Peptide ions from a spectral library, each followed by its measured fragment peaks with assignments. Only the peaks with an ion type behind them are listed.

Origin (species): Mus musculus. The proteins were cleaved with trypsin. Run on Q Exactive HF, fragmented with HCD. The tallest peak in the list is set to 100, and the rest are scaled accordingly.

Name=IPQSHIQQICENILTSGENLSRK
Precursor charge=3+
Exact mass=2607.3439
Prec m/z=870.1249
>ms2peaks
1) 101.072 = 9% = Q immonium
2) 102.055 = 9% = E immonium
3) 110.072 = 13% = H immonium
4) 129.102 = 20% = y1-H2O+
5) 130.087 = 12% = y1-NH3+
6) 147.113 = 25% = y1+
7) 183.150 = 12% = a2+
8) 201.124 = 12% = int(LS)
9) 211.145 = 8% = b2+
10) 226.120 = 8% = int(PQ)
11) 228.134 = 8% = int(NI)
12) 242.151 = 7% = int(IQ)
13) 347.102 = 15% = int(CEN)
14) 390.249 = 8% = y3+
15) 445.739 = 9% = y8++
16) 460.189 = 8% = int(ICEN)
17) 466.751 = 20% = b8++
18) 496.263 = 21% = y9++
19) 523.295 = 10% = b9++
20) 552.807 = 12% = y10++
21) 553.308 = 14% = y10++ M+1
22) 563.297 = 11% = b5+
23) 574.800 = 12% = b10++
24) 617.374 = 14% = y5+
25) 639.310 = 25% = b11++
26) 676.381 = 17% = b6+
27) 687.343 = 9% = b12-H2O++
28) 687.836 = 11% = b12-NH3++
29) 688.335 = 12% = b12-NH3++ M+1
30) 691.354 = 8% = int(PQSHIQ)
31) 696.339 = 86% = b12++
32) 730.881 = 8% = y13++
33) 744.375 = 10% = b13-NH3++
34) 752.880 = 30% = b13++
35) 803.434 = 30% = y7+
36) 864.131 = 12% = precursor-H2O+++
37) 864.450 = 32% = precursor-NH3+++
38) 890.468 = 54% = y8+
39) 932.492 = 24% = b8+
40) 967.001 = 11% = y17++
41) 974.490 = 9% = y9-NH3+
42) 991.516 = 100% = y9+
43) 1045.567 = 23% = b9+
44) 1087.581 = 9% = y10-NH3+
45) 1104.599 = 67% = y10+
46) 1217.690 = 10% = y11+
47) 1277.629 = 9% = b11+
48) 1391.684 = 16% = b12+
How sure: near certain

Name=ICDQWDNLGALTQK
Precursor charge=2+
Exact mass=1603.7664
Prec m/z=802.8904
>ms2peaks
1) 101.071 = 23% = Q immonium
2) 129.102 = 28% = y1-H2O+
3) 130.086 = 20% = y1-NH3+
4) 147.113 = 36% = y1+
5) 159.091 = 23% = W immonium
6) 189.106 = 30% = a2+
7) 217.101 = 44% = b2+
8) 257.160 = 17% = y2-H2O+
9) 258.143 = 29% = y2-NH3+
10) 275.171 = 23% = y2+
11) 332.126 = 22% = b3+
12) 347.102 = 28% = int(CDQ)
13) 376.219 = 73% = y3+
14) 430.174 = 9% = int(DQW)
15) 460.187 = 25% = b4+
16) 489.302 = 36% = y4+
17) 533.182 = 8% = int(CDQW)
18) 560.343 = 20% = y5+
19) 617.361 = 100% = y6+
20) 628.327 = 13% = y11-H2O++
21) 646.267 = 13% = b5+
22) 730.442 = 27% = y7+
23) 844.486 = 40% = y8+
24) 858.304 = 9% = b7-NH3+
25) 942.481 = 11% = y9-NH3+
26) 959.517 = 80% = y9+
27) 1128.578 = 9% = y10-NH3+
28) 1145.595 = 65% = y10+
29) 1256.634 = 9% = y11-NH3+
30) 1491.671 = 9% = y13+
How sure: near certain

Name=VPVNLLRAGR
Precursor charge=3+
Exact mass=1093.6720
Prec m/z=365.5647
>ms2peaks
1) 112.087 = 3% = R-NH3 immonium
2) 158.094 = 2% = y1-NH3+
3) 169.134 = 49% = a2+
4) 175.119 = 5% = y1+
5) 197.129 = 20% = b2+
6) 200.140 = 4% = int(NL-CO)
7) 214.119 = 3% = int(VN)
8) 228.135 = 2% = int(NL)
9) 286.685 = 2% = y5++
10) 303.177 = 4% = y3+
11) 311.173 = 4% = int(PVN)
12) 332.542 = 50% = y9+++
13) 343.227 = 6% = y6++
14) 391.737 = 5% = y7-NH3++
15) 400.249 = 71% = y7++
16) 442.251 = 5% = y4-NH3+
17) 449.783 = 91% = y8++
18) 489.797 = 5% = y9-NH3++
19) 498.309 = 100% = y9++
20) 555.339 = 5% = y5-NH3+
21) 668.415 = 3% = y6-NH3+
22) 782.463 = 10% = y7-NH3+
23) 799.487 = 2% = y7+
24) 881.530 = 3% = y8-NH3+
25) 898.554 = 2% = y8+
How sure: near certain

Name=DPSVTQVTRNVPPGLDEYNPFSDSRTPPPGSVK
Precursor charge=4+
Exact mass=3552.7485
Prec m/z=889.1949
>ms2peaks
1) 129.103 = 4% = y1-H2O+
2) 136.076 = 4% = Y immonium
3) 147.113 = 7% = y1+
4) 184.109 = 3% = int(NP-CO)
5) 185.092 = 9% = a2+
6) 212.103 = 20% = int(NP)
7) 213.086 = 7% = b2+
8) 282.108 = 21% = b3-H2O+
9) 300.120 = 10% = b3+
10) 381.177 = 16% = b4-H2O+
11) 399.188 = 4% = b4+
12) 480.244 = 5% = int(PPGLD)
13) 483.755 = 4% = b9-H2O++
14) 492.759 = 8% = b9++
15) 500.236 = 5% = b5+
16) 513.292 = 13% = y10++
17) 549.781 = 29% = b10++
18) 599.314 = 17% = b11++
19) 609.287 = 8% = int(PPGLDE)
20) 628.289 = 3% = b6+
21) 647.842 = 4% = b12++
22) 681.390 = 9% = y7+
23) 727.362 = 4% = b7+
24) 736.378 = 8% = y14++
25) 754.035 = 9% = y21+++
26) 786.385 = 100% = y22+++
27) 793.401 = 4% = y15++
28) 874.936 = 3% = y16++
29) 875.433 = 3% = y16++ M+1
30) 939.450 = 6% = y17++
31) 943.135 = 4% = y26+++
32) 943.471 = 7% = y26+++ M+1
33) 996.971 = 6% = y18++
34) 1018.844 = 6% = y28+++
35) 1025.568 = 8% = y10+
36) 1052.529 = 20% = y29+++
37) 1082.022 = 6% = y20++
38) 1114.555 = 3% = y31+++
39) 1130.550 = 30% = y21++
40) 1169.624 = 11% = a11+
41) 1170.068 = 4% = y22-H2O++
42) 1179.081 = 51% = y22++
43) 1197.622 = 43% = b11+
44) 1471.748 = 4% = y14+
How sure: near certain